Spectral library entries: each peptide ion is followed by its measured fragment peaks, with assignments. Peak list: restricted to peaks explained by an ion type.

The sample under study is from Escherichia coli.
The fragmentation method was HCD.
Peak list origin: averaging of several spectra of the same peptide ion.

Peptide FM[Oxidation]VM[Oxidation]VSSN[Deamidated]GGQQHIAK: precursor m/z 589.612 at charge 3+
101.071   21 Q immonium / 110.071   63 H immonium / 120.081   100 F immonium / 129.102   55 y1-18 / 130.087   32 y1-17 / 147.113   56 y1 /
158.093   25 internal GQ-28 / 186.088   24 internal GQ / 218.150   32 y2 / 223.156   16 internal HI-28 / 231.113   18 b2-64 / 251.150   16 internal HI /
295.111   45 b2 / 331.234   13 y3 / 394.181   26 b3 / 468.294   19 y4 / 541.215   21 b4 / 564.275   13 y11^2 /
838.455   19 y8 / 953.481   17 y9 / 1040.515   15 y10 / 1127.546   16 y11
Conf.: 0.99